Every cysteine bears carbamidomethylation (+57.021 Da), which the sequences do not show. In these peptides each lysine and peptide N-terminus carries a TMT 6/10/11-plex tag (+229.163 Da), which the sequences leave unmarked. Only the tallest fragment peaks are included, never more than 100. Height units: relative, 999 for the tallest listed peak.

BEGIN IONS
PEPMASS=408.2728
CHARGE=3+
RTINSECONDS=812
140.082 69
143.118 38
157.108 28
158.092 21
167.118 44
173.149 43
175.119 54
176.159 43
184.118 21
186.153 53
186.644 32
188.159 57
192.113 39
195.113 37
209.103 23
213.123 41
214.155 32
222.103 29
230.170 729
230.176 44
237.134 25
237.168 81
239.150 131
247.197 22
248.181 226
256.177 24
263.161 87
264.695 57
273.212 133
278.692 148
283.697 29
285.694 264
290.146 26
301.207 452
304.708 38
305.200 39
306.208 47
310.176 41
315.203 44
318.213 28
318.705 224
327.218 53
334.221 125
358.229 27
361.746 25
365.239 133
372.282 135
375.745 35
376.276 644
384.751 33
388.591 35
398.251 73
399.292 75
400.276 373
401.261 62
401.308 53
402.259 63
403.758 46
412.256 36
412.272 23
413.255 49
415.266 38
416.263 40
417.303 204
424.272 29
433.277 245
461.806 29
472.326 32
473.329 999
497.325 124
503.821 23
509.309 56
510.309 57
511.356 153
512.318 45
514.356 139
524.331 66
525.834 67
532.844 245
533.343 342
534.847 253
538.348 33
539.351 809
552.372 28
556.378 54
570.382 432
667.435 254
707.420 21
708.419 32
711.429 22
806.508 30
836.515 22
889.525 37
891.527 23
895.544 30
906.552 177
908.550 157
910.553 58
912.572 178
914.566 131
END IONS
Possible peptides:
#1 AVRPPPK, 0.99
Modified residues: only the fixed ones
Backbone bonds with an ion: 6 of 6
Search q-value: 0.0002
From protein: Nucleolar and coiled-body phosphoprotein 1 (Nolc1, P41777)
Protein's organism: Rattus norvegicus
Neutral mass: 1221.797 Da
Order not fixed by the main ion series: none
Marked peaks: 376.276 = y1, 473.329 = y2, 237.168 = y2++, 570.382 = y3, 285.694 = y3++, 667.435 = y4, 334.221 = y4++, 412.272 = y5++, 461.806 = y6++, 301.207 = b1, 400.276 = b2, 556.378 = b3, 278.692 = b3++, 327.218 = b4++, 375.745 = b5++, 424.272 = b6++, 552.372 = y3-H2O, 806.508 = y5-NH3, 403.758 = y5-NH3++, 539.351 = b3-NH3, 318.213 = b4-H2O++, 318.705 = b4-NH3++, 415.266 = b6-H2O++, 273.212 = a1, 372.282 = a2, 167.118 = internal PP-CO, 195.113 = internal PP, 256.177 = internal VR, 230.170 = tag ion

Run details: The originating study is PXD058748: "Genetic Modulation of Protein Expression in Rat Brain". The material is from Rattus norvegicus. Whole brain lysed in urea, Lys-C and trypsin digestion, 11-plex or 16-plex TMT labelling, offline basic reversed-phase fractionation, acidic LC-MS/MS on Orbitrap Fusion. Sample conditions: material: whole brain. Digestion: trypsin. MS instrument: Orbitrap Fusion | fragmentation: HCD.